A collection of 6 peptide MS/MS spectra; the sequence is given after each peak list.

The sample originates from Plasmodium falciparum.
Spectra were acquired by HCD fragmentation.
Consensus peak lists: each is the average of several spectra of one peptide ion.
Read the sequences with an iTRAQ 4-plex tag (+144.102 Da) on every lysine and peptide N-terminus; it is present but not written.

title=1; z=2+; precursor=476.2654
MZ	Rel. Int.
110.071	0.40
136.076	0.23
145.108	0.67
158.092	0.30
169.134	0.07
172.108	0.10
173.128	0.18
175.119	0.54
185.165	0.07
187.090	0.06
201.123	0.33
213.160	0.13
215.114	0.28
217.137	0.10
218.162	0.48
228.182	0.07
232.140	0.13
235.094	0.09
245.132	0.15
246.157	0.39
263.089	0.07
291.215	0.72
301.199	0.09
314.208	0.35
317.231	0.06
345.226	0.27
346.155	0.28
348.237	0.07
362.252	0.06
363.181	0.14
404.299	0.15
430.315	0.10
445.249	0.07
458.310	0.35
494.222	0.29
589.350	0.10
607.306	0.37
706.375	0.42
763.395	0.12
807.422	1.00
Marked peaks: 175.119 -> y1+, 232.140 -> y2+, 363.181 -> y3+, 494.222 -> y4+, 607.306 -> y5+, 706.375 -> y6+, 246.157 -> b1+, 345.226 -> b2+, 458.310 -> b3+, 589.350 -> b4+, 158.092 -> y1-NH3+, 215.114 -> y2-NH3+, 346.155 -> y3-NH3+, 218.162 -> a1+, 317.231 -> a2+, 430.315 -> a3+, 185.165 -> internal VL-CO, 213.160 -> internal VL, 217.137 -> internal LM-CO, 235.094 -> internal MM-CO, 245.132 -> internal LM, 263.089 -> internal MM, 145.108 -> tag ion
Proposed peptide: TVLMMGR
ID confidence: almost certain

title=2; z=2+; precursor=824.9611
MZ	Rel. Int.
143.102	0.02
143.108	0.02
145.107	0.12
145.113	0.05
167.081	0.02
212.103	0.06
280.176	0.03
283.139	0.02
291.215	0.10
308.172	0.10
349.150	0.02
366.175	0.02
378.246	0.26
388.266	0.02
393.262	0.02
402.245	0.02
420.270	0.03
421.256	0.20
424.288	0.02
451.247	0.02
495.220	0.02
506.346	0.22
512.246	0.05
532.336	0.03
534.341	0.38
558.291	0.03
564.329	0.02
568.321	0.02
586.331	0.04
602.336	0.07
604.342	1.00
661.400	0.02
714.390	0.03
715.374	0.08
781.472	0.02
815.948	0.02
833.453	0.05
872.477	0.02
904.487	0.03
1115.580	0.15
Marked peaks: 291.215 -> y1+, 378.246 -> y2+, 604.342 -> y4+, 833.453 -> y6+, 904.487 -> y7+, 1115.580 -> y9+, 558.291 -> y9++, 308.172 -> b1+, 421.256 -> b2+, 534.341 -> b3+, 586.331 -> y4-H2O+, 714.390 -> y5-H2O+, 715.374 -> y5-NH3+, 280.176 -> a1+, 393.262 -> a2+, 506.346 -> a3+, 815.948 -> p-H2O++, 212.103 -> internal PN, 283.139 -> internal PNA, 512.246 -> internal PNATQ, 145.107 -> tag ion
Proposed peptide: YLIPNATQPESK
ID confidence: almost certain

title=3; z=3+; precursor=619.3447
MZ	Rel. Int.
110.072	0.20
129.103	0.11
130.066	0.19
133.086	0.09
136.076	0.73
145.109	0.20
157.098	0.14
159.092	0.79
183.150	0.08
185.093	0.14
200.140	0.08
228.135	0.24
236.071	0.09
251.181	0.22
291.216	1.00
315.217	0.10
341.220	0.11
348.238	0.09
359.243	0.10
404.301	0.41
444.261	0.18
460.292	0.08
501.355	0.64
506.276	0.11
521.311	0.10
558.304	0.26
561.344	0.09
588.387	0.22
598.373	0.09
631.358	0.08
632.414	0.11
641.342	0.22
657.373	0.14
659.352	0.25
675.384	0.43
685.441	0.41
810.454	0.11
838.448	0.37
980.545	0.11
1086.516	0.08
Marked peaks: 291.216 -> y1+, 404.301 -> y2+, 501.355 -> y3+, 251.181 -> y3++, 588.387 -> y4+, 685.441 -> y5+, 359.243 -> b2+, 460.292 -> b3+, 561.344 -> b4+, 675.384 -> b5+, 838.448 -> b6+, 657.373 -> b5-H2O+, 810.454 -> a6+, 157.098 -> internal PS-CO, 185.093 -> internal PS, 136.076 -> Y immonium, 159.092 -> W immonium, 145.109 -> tag ion
Proposed peptide: TITTNYWFPSPIK
ID confidence: almost certain

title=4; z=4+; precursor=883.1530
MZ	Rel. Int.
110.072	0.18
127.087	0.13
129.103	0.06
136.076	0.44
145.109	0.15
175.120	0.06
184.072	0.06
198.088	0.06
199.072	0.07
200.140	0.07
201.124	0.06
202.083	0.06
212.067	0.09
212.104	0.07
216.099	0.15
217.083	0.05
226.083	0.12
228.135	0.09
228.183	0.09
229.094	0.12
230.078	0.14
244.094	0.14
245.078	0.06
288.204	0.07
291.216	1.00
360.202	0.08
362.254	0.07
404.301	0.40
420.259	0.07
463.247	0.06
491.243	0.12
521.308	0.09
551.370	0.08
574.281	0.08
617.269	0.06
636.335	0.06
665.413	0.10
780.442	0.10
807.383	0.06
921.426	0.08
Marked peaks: 291.216 -> y1+, 404.301 -> y2+, 551.370 -> y3+, 665.413 -> y4+, 780.442 -> y5+, 360.202 -> b2+, 491.243 -> b3+, 807.383 -> b6+, 921.426 -> b7+, 574.281 -> b4-H2O+, 463.247 -> a3+, 184.072 -> internal SN-H2O, 198.088 -> internal TN-H2O, 202.083 -> internal SN, 216.099 -> internal TN, 217.083 -> internal DE-CO, 226.083 -> internal NE-H2O, 229.094 -> internal NN, 230.078 -> internal ND, 244.094 -> internal NE, 245.078 -> internal DE, 136.076 -> Y immonium, 145.109 -> tag ion
Proposed peptide: TNMTTNNFSNNTTNDEGYTNEEIDNFLK
ID confidence: highly likely

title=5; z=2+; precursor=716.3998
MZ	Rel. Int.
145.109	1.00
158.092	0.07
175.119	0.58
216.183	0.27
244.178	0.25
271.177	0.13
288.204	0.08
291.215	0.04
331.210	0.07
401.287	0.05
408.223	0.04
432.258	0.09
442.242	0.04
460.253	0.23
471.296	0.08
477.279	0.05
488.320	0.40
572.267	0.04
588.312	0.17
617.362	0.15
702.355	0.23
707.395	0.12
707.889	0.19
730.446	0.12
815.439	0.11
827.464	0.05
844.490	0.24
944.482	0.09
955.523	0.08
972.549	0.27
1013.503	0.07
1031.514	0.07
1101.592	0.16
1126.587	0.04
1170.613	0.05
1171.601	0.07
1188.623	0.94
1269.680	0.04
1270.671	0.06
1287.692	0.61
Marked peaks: 175.119 -> y1+, 288.204 -> y2+, 401.287 -> y3+, 488.320 -> y4+, 617.362 -> y5+, 730.446 -> y6+, 844.490 -> y7+, 972.549 -> y8+, 1101.592 -> y9+, 1188.623 -> y10+, 244.178 -> b1+, 331.210 -> b2+, 460.253 -> b3+, 588.312 -> b4+, 702.355 -> b5+, 815.439 -> b6+, 944.482 -> b7+, 1031.514 -> b8+, 158.092 -> y1-NH3+, 271.177 -> y2-NH3+, 471.296 -> y4-NH3+, 827.464 -> y7-NH3+, 955.523 -> y8-NH3+, 1170.613 -> y10-H2O+, 1171.601 -> y10-NH3+, 442.242 -> b3-H2O+, 1013.503 -> b8-H2O+, 1126.587 -> b9-H2O+, 216.183 -> a1+, 432.258 -> a3+, 707.395 -> p-H2O++, 707.889 -> p-NH3++, 145.109 -> tag ion
Proposed peptide: VSEQNLESLIR
ID confidence: almost certain

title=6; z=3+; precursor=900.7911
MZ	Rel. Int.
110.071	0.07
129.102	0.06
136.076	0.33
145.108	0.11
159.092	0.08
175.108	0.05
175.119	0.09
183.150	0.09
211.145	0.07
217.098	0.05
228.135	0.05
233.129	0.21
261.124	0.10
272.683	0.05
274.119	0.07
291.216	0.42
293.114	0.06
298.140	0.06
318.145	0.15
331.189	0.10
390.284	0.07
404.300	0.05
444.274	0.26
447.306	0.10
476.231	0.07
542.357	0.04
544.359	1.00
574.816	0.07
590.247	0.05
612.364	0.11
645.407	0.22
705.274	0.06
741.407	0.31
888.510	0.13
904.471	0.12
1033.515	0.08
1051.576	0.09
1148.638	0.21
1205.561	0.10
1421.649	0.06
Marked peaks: 291.216 -> y1+, 390.284 -> y2+, 447.306 -> y3+, 544.359 -> y4+, 272.683 -> y4++, 645.407 -> y5+, 888.510 -> y7+, 1051.576 -> y8+, 574.816 -> y9++, 331.189 -> b1+, 444.274 -> b2+, 612.364 -> b4+, 741.407 -> b5+, 904.471 -> b6+, 1033.515 -> b7+, 1205.561 -> b9+, 1421.649 -> b11-H2O+, 183.150 -> internal LP-CO, 211.145 -> internal LP, 233.129 -> internal PY-CO, 261.124 -> internal PY, 293.114 -> internal EY, 298.140 -> internal PAE, 318.145 -> internal PYG, 590.247 -> internal PAEYE, 705.274 -> internal PAEYED, 136.076 -> Y immonium, 159.092 -> W immonium, 145.108 -> tag ion
Proposed peptide: WLPAEYEDGFSLPYGWTPGVK
ID confidence: almost certain